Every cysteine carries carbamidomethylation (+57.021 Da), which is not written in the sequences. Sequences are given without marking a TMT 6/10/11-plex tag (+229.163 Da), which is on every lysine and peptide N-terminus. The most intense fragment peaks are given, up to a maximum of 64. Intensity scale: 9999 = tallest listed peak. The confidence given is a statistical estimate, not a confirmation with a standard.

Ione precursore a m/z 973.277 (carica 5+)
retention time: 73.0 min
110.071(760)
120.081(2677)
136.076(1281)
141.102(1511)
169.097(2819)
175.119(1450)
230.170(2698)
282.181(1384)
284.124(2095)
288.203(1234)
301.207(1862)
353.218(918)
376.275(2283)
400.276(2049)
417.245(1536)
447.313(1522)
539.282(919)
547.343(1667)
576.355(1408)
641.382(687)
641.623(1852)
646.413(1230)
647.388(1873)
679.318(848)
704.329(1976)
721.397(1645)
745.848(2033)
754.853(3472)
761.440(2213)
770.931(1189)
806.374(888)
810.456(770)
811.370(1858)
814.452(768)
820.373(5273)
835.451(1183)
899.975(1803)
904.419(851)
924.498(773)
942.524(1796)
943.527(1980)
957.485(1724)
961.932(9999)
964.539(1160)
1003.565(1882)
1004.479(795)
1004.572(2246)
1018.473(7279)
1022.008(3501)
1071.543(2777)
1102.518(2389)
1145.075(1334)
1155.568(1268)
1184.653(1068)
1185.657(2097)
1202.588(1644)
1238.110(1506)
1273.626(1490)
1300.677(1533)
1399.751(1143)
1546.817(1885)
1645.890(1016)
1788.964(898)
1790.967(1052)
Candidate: AHCLSEVEHDTMPADLPAIAADFVEDQ(deam)EVCKNYAEAK
ID confidence: confident, 98%
Monoisotopic mass: 4861.3494 Da | Intensity explained: 72% | Bonds covered: 27 of 36 | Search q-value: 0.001 | From protein: Albumin (Alb, P07724) | Position in protein: 311-347 | Order not shown by the fragments: H2-E8, H9-D10, P13-A14, P17-A18
Identified fragments: 110.071 is Imm-H, 120.081 is Imm-F, 136.076 is Imm-Y, 141.102 is int PA-CO, 169.097 is int PA, 230.170 is cleaved tag, 282.181 is int LPA, 284.124 is int PAD, 301.207 is b1, 353.218 is int PAIA, 376.275 is y1, 447.313 is y2, 539.282 is int PAIAAD, 576.355 is y3, 641.382 is y7(2+), 641.623 is b15(3+), 647.388 is y4, 679.318 is b16(3+), 704.329 is b10(2+), 721.397 is y8(2+), 745.848 is b11-H2O(2+), 754.853 is b11(2+), 770.931 is y9(2+), 810.456 is y5, 811.370 is b12-H2O(2+), 820.373 is b12(2+), 835.451 is y10(2+), 899.975 is y11(2+), 904.419 is b14(2+), 924.498 is y6, 957.485 is y12(2+), 961.932 is b15(2+), 1018.473 is b16(2+), 1022.008 is y13(2+), 1071.543 is y14(2+), 1102.518 is b18(2+), 1145.075 is y15(2+), 1155.568 is b8, 1202.588 is y16(2+), 1238.110 is y17(2+), 1273.626 is y18(2+)

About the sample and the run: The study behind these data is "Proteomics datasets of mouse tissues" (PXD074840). The sample comes from Mus musculus. Tissue-resolved proteome and N-glycoproteome atlas of adult male and female C57BL/6N mice across many tissues. Each tissue was analysed as a TMT 11-plex set of five males and five females plus a pooled reference. Conditions of this sample: strain: C57BL/6N; sex: male and female mixed in TMT set. enzyme=trypsin. For these measurements the instrument was Orbitrap Exploris 240 and fragmentation was done by HCD.